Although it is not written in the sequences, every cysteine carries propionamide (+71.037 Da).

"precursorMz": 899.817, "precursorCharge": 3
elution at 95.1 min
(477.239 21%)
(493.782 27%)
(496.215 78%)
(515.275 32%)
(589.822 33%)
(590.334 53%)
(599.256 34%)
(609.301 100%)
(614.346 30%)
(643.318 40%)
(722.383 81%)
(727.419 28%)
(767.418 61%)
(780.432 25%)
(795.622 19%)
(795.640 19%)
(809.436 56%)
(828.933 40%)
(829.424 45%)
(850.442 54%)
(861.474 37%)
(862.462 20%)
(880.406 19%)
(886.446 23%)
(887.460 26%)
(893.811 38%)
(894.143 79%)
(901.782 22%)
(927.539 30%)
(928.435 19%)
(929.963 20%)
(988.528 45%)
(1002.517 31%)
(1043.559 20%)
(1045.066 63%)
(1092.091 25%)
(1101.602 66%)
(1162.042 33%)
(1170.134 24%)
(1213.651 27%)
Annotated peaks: 515.275 = y4 | 614.346 = y5 | 727.419 = y6 | 927.539 = y8 | 589.822 = y10++ | 767.418 = y14++ | 988.528 = y19++ | 1045.066 = y20++ | 1101.602 = y21++ | 1170.134 = y22++ | 809.436 = y23+++ | 861.474 = y25+++ | 496.215 = b5 | 609.301 = b6 | 722.383 = b7 | 850.442 = b8 | 828.933 = b17++ | 1092.091 = b22++ | 1213.651 = b24++ | 893.811 = precursor-H2O+++ | 894.143 = precursor-NH3+++
ID: DGVSHLIQSGGLGGLQHNTVLVGWPR, confident
PTMs: none | Explained intensity: 67% | From protein: Solute carrier family 12 member 5 (SLC12A5, Q9H2X9) | Location: 775-800 | Measured neutral mass: 2696.429 Da | Order not shown by the fragments: G2-V3, S9-L12, G13-Q16, T19-V20, G23-W24, P25-R26

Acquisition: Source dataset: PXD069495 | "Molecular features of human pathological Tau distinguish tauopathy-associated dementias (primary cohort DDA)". The sample under study is from Homo sapiens. The sample: material: cerebral cortex; clinical group: chronic traumatic encephalopathy; extract: sarkosyl-insoluble fraction. Proteins were subjected to digestion with trypsin. Analysis was carried out on timsTOF Pro.